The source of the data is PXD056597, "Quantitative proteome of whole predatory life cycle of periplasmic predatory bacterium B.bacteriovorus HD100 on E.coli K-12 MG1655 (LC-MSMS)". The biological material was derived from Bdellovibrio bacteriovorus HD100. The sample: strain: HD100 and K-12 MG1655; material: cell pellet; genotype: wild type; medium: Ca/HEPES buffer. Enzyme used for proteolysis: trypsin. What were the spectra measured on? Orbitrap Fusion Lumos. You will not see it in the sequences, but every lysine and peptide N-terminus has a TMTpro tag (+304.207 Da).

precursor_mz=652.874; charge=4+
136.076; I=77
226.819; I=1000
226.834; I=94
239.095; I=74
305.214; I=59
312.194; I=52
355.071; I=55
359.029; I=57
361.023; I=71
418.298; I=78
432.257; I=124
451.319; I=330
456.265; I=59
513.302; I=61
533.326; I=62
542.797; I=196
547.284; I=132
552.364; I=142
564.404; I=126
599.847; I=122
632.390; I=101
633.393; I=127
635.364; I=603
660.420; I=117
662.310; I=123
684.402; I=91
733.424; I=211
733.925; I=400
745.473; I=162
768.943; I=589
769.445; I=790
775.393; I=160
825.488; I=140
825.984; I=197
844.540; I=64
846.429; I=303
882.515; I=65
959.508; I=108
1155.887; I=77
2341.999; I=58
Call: LRPPSQSQAPVALIAIDDASVR (prob. 0.99)
Modified residues: only the fixed ones | Calculated monoisotopic mass: 2607.4669 Da | Matched intensity: 50% | Organism: Bdellovibrio bacteriovorus
What each peak is: whole tag = 305.214; b(1) = 418.298; y(4) = 432.257; y(5) = 547.284; b(8)++ = 599.847; b(9)++ = 635.364; y(6) = 662.310; b(11)++ = 733.424; b(12)++ = 768.943; b(12)++ iso1 = 769.445; y(7) = 775.393; b(13)++ = 825.488; b(13)++ iso1 = 825.984; y(8) = 846.429; y(9) = 959.508